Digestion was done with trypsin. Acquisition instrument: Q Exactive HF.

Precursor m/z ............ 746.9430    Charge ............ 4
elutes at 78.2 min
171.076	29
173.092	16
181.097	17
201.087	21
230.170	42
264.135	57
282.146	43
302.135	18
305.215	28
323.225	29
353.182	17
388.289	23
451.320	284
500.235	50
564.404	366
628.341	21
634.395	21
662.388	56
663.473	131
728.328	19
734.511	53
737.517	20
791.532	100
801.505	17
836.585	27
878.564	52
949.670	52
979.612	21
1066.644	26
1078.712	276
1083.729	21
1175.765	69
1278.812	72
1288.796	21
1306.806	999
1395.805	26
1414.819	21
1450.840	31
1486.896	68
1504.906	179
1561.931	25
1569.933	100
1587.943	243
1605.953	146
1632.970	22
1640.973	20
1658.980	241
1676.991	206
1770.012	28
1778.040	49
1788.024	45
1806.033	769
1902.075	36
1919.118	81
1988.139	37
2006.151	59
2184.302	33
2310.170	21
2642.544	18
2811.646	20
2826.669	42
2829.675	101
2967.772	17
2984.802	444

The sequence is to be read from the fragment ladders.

The 4+ precursor at m/z 746.9430 corresponds to a neutral mass of 2983.743 Da.

Reading the y ions from the C-terminus, with water plus a proton (19.018) as the start:
y1 451.320: +432.302 = K(+304.21)
y2 564.404: +113.084 = L/I
y3 663.473: +99.069 = V
y4 734.511: +71.038 = A
y5 791.532: +57.021 = G
y6 878.564: +87.032 = S
y7 979.612: +101.048 = T
y8 1066.644: +87.032 = S
Final y -> MH+: 1918.11 = an unresolved gap

Here is the b series, read from the N-terminus and starting from a proton (1.007):
b1 737.517: +736.510 = K(+304.21) with the terminal +304.21
b2 836.585: +99.068 = V
b3 949.670: +113.085 = L/I
b4 1078.712: +129.042 = E
b5 1175.765: +97.053 = P
b6 1306.806: +131.041 = M
b8 1504.906: +198.100 = a gap that fits P + T (order open)
b9 1605.953: +101.047 = T
b10 1676.991: +71.038 = A
b11 1806.033: +129.042 = E
b12 1919.118: +113.085 = L/I
b13 2006.151: +87.033 = S

Result: [TMTpro]-K[TMTpro]VLEPM[198.100 Da]TAELSTSGAVLK[TMTpro], incomplete where a mass is shown. Each L may be isoleucine.

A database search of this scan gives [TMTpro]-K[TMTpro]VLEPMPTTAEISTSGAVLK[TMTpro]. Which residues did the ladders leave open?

198.100: PT, 198.100 by calculation
Its calculated mass is 2983.745 Da, and the precursor gives 2983.743.

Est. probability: 0.99
Identified fragments: {"173.092": "int TA", "201.087": "int AE", "302.135": "int TAE", "305.215": "intact tag", "451.320": "y1", "500.235": "int PTTAE", "564.404": "y2", "663.473": "y3", "734.511": "y4", "737.517": "b1", "791.532": "y5", "836.585": "b2", "878.564": "y6", "949.670": "b3", "979.612": "y7", "1066.644": "y8", "1078.712": "b4", "1175.765": "b5", "1278.812": "a6", "1288.796": "b6-H2O", "1306.806": "b6", "1486.896": "b8-H2O", "1504.906": "b8", "1587.943": "b9-H2O", "1605.953": "b9", "1658.980": "b10-H2O", "1676.991": "b10", "1778.040": "a11", "1788.024": "b11-H2O", "1806.033": "b11", "1902.075": "b12-NH3", "1919.118": "b12", "1988.139": "b13-H2O", "2006.151": "b13"}